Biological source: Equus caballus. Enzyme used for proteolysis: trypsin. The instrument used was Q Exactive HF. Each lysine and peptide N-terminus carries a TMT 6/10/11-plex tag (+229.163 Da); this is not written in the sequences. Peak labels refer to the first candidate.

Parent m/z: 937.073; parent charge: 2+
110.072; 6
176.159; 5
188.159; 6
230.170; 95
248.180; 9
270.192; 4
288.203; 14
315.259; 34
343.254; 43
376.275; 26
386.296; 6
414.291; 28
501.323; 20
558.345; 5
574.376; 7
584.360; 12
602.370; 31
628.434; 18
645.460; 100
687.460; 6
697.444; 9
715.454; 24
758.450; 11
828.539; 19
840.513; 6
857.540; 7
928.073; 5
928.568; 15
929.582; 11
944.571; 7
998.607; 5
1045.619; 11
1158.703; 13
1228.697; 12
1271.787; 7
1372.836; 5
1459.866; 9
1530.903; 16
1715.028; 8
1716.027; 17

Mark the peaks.
230.170 intact tag, 270.192 internal LR, 315.259 a1, 343.254 b1, 376.275 y1, 386.296 a2, 414.291 b2, 501.323 b3, 574.376 a4, 584.360 b4-H2O, 602.370 b4, 628.434 y3-NH3, 645.460 y3, 687.460 a5, 697.444 b5-H2O, 715.454 b5, 828.539 b6, 840.513 y5-NH3, 857.540 y5, 928.073 prec-H2O^2, 928.568 prec-NH3^2, 929.582 b7, 944.571 y6, 998.607 b8-H2O, 1045.619 y7, 1158.703 y8, 1228.697 b10, 1271.787 y9, 1372.836 y10, 1459.866 y11, 1530.903 y12

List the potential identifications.
IASTILTSPDLRK, 99%

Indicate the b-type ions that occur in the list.
b1, b2, b3, b4, b5, b6, b7 and b10.

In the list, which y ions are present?
y1, y3, y5, y6, y7, y8, y9, y10, y11 and y12.

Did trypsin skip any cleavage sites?
Yes: after R12 (1 in all).